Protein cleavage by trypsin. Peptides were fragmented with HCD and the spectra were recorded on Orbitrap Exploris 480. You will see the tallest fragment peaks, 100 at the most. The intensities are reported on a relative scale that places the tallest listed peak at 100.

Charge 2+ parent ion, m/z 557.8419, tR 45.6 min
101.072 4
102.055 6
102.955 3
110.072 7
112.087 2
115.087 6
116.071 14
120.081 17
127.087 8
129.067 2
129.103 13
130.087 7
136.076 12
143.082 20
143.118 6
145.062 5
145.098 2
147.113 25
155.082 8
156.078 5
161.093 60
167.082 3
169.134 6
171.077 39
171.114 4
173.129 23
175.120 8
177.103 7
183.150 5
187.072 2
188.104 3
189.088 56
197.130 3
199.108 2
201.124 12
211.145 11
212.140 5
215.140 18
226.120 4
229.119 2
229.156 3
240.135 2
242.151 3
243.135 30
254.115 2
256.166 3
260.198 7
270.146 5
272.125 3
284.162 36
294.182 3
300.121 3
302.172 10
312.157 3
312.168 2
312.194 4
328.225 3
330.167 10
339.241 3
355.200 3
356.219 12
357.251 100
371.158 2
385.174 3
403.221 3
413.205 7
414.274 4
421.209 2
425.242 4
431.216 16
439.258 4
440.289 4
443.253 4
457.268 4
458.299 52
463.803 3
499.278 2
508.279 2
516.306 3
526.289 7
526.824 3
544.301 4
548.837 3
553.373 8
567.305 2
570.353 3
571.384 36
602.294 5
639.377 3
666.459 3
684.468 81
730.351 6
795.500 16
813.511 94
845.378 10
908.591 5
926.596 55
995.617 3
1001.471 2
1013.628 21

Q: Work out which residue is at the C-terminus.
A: Lysine, symbol K.

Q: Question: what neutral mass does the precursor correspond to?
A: The expression (m/z − 1.00728) × 2 evaluates to 1113.669 Da.

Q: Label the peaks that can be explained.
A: 102.055: immonium E, 129.103: y1-18, 130.087: y1-17, 147.113: y1, 161.093: a2, 171.077: b2-18, 171.114: int(TP-28), 173.129: int(SL-28), 183.150: int(PL-28), 189.088: b2, 197.130: int(LT-18), 199.108: int(TP), 201.124: int(SL), 211.145: int(PL), 215.140: int(LT), 243.135: int(LE), 260.198: y2, 284.162: b3-18, 294.182: int(LTP-18), 302.172: b3, 312.157: int(SLE-18), 312.194: int(LTP), 328.225: int(LLT), 330.167: int(SLE), 339.241: y3-18, 356.219: int(LEL), 357.251: y3, 403.221: a4, 413.205: b4-18, 431.216: b4, 440.289: y4-18, 443.253: int(SLEL), 457.268: int(ELLT), 458.299: y4, 463.803: y8^2, 516.306: a5, 526.289: b5-18, 544.301: b5, 548.837: prec-18^2, 553.373: y5-18, 571.384: y5, 639.377: b6-18, 666.459: y6-18, 684.468: y6, 795.500: y7-18, 813.511: y7, 908.591: y8-18, 926.596: y8, 995.617: y9-18, 1013.628: y9

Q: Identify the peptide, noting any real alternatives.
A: TSLELLTPLK (confidence 99%)

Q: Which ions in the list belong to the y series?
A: y1, y2, y3, y4, y5, y6, y7, y8 and y9.

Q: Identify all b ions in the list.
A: b2, b3, b4 and b5.